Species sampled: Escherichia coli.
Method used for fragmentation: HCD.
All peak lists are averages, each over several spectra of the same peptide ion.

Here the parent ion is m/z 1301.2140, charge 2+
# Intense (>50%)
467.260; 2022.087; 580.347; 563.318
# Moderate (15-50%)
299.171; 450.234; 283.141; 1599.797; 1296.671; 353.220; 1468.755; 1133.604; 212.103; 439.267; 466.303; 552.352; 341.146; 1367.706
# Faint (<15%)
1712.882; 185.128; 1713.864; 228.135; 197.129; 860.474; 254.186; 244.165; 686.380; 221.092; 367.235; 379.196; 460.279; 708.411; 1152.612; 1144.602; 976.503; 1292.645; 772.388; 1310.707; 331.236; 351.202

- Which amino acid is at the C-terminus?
  That is lysine (K).

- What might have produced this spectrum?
  ALNPAIPVLIMTAYSSVETAVEALK
Conf.: firm

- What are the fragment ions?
  331.24 [y3], 460.28 [y4], 860.47 [y8], 1133.60 [y11], 1296.67 [y12], 1367.71 [y13], 1468.76 [y14], 1599.80 [y15], 1712.88 [y16], 2022.09 [y19], 185.13 [b2], 299.17 [b3], 467.26 [b5], 580.35 [b6], 379.20 [b4-17], 450.23 [b5-17], 563.32 [b6-17], 439.27 [a5], 552.35 [a6], 197.13 [internal PV], 212.10 [internal NP], 228.14 [internal LN], 283.14 [internal NPA], 1713.86 [y16 iso1]

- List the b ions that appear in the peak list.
  b2, b3, b5 and b6.

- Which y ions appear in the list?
  y3, y4, y8, y11, y12, y13, y14, y15, y16 and y19.

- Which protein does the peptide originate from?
  Transcriptional regulatory protein ZraR (zraR, P14375), residues 73 to 97.

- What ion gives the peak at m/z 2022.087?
  The peak at m/z 2022.087 is assigned to y19, which represents the last 19 residues (PVLIMTAYSSVETAVEALK), charge 1+.